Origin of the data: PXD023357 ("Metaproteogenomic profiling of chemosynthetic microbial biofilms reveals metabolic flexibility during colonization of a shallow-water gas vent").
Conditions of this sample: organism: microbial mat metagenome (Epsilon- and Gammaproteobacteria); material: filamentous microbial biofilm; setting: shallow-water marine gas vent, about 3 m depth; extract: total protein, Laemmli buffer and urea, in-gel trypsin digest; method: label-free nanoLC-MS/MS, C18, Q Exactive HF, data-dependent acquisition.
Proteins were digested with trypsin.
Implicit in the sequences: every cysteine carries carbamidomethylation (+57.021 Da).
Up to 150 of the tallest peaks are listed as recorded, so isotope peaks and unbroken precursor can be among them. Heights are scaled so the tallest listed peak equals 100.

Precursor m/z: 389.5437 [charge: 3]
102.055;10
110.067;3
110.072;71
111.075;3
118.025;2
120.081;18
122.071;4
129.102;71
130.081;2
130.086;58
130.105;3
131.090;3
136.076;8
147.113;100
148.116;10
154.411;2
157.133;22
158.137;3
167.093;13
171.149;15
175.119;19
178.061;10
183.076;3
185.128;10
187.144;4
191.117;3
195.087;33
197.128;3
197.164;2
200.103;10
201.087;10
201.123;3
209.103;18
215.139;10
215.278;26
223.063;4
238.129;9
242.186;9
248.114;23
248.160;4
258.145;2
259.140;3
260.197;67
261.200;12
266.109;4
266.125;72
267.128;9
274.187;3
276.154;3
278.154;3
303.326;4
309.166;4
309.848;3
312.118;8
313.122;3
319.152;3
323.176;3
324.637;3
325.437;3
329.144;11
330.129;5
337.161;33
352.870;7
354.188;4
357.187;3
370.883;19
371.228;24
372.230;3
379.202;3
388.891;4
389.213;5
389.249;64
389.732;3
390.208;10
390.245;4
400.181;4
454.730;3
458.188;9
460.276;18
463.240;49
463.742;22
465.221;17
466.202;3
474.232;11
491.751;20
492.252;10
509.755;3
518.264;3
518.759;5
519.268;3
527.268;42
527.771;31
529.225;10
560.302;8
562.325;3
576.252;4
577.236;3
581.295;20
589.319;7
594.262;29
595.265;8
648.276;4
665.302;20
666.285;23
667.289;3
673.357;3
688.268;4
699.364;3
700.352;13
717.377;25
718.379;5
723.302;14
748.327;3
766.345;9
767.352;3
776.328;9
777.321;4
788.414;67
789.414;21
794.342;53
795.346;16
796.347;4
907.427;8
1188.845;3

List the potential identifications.
IAGHAQEAEIK (confidence 0.99)

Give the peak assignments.
147.113 y1+ +K, 260.197 y2+ +I, 460.276 y4+ +AE, 589.319 y5+ +E, 717.377 y6+ +Q, 788.414 y7+ +A, 463.240 y8++ +H, 491.751 y9++ +G, 527.268 y10++ +A, 185.128 b2+ +IA, 907.427 b9+, 129.102 y1-H2O+, 130.086 y1-NH3+, 242.186 y2-H2O+, 371.228 y3-H2O+, 699.364 y6-H2O+, 700.352 y6-NH3+, 454.730 y8-NH3++, 518.264 y10-H2O++, 518.759 y10-NH3++, 157.133 a2+, 167.093 int GH-CO, 183.076 int EA-H2O, 195.087 int GH, 200.103 int AQ, 201.087 int EA, 209.103 int HA, 266.125 int AGH, 312.118 int EAE-H2O, 329.144 int AQE, 330.129 int EAE, 337.161 int HAQ, 400.181 int AQEA, 458.188 int QEAE, 466.202 int HAQE, 102.055 imm. E, 110.072 imm. H, 111.075 imm. H isotope, 130.105 y1-H2O+ isotope, 131.090 y1-NH3+ isotope, 148.116 y1+ isotope, 158.137 a2+ isotope, 261.200 y2+ isotope, 267.128 int AGH isotope, 313.122 int EAE-H2O isotope, 372.230 y3-H2O+ isotope, 463.742 y8++ isotope, 492.252 y9++ isotope, 527.771 y10++ isotope, 718.379 y6+ isotope, 789.414 y7+ isotope

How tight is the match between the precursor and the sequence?
Expected m/z 389.5437; deviation +0.1 ppm.

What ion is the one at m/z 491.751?
m/z 491.751: y9++, the last 9 residues (GHAQEAEIK), charge 2+.